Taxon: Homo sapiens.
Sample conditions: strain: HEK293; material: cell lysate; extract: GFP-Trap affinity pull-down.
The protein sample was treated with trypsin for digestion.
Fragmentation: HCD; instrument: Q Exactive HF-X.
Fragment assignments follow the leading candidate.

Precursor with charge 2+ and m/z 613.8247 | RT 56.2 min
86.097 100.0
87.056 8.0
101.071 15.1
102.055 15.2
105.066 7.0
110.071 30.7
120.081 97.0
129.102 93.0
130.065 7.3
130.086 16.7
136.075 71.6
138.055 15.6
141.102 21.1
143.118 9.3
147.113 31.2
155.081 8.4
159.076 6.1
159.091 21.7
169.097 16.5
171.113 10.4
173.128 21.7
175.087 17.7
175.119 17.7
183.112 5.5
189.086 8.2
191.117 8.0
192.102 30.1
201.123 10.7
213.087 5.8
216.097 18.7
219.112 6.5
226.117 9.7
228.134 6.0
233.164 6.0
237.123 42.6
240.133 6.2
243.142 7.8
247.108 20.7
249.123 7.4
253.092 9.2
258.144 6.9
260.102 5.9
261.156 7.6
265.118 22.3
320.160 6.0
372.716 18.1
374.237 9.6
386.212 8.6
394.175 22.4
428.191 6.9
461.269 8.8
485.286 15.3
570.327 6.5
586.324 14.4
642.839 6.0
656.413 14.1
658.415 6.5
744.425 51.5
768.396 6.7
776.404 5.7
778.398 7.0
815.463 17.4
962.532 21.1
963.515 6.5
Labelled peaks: 86.097 [imm(L/I)]; 87.056 [imm(N)]; 120.081 [imm(F)]; 129.102 [y1-H2O]; 130.086 [y1-NH3]; 136.075 [imm(Y)]; 141.102 [int(AP-CO)]; 147.113 [y1]; 169.097 [int(AP)]; 173.128 [int(SL-CO)]; 183.112 [int(SL-H2O)]; 191.117 [int(FA-CO)]; 201.123 [int(SL)]; 219.112 [int(FA)]; 228.134 [int(LN)]; 237.123 [a2]; 247.108 [b2-H2O]; 249.123 [int(TF)]; 261.156 [y2]; 265.118 [b2]; 320.160 [int(TFA)]; 372.716 [y7++]; 374.237 [y3]; 394.175 [b3-H2O]; 461.269 [y4]; 744.425 [y7]; 815.463 [y8]; 962.532 [y9]
Best match: YTFAPSVSLNK (0.99)
Mods: none
Molecular formula: C57H87N13O17
From protein: PDZ and LIM domain protein 7 (PDLIM7, Q9NR12)
Measured neutral mass: 1225.635 Da
Residues whose order the peaks leave open: Y1-T2, P5-V7